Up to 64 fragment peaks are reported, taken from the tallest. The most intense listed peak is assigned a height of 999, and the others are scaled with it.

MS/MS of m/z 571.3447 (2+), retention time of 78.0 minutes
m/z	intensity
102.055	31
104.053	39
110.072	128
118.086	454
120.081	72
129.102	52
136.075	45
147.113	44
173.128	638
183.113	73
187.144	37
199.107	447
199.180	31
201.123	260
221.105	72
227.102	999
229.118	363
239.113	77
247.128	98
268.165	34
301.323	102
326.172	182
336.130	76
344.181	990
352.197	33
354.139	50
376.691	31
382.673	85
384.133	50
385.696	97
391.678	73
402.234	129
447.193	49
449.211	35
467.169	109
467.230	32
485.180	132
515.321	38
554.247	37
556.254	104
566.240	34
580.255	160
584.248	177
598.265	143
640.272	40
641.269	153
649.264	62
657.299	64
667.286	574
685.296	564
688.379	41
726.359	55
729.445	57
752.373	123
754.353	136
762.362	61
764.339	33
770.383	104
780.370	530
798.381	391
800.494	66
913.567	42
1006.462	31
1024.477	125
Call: EVIATLLPSAK
Estimated confidence: 0.90
Modifications: none | Molecular formula: C52H92N12O16 | Calculated mass: 1140.6754 Da | Precursor error: -0.5 ppm | Explained intensity: 11% | Cleavages seen: 6 of 10 | From protein: Motile sperm domain-containing protein 1 (Mospd1, Q8VEL0) | Organism: Mus musculus
Annotated peaks:
102.055 a1
129.102 y1-H2O
147.113 y1
201.123 a2
229.118 b2
402.234 y4
515.321 y5
729.445 y7
800.494 y8
913.567 y9

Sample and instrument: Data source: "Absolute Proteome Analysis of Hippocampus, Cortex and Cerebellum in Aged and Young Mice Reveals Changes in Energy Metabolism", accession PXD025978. Sample from Mus musculus. Sample conditions: strain: C57BL/10J; extract: SDS lysate, MED FASP LysC and trypsin digest. Cleaved with trypsin. Spectra were recorded on Q Exactive HF using HCD fragmentation.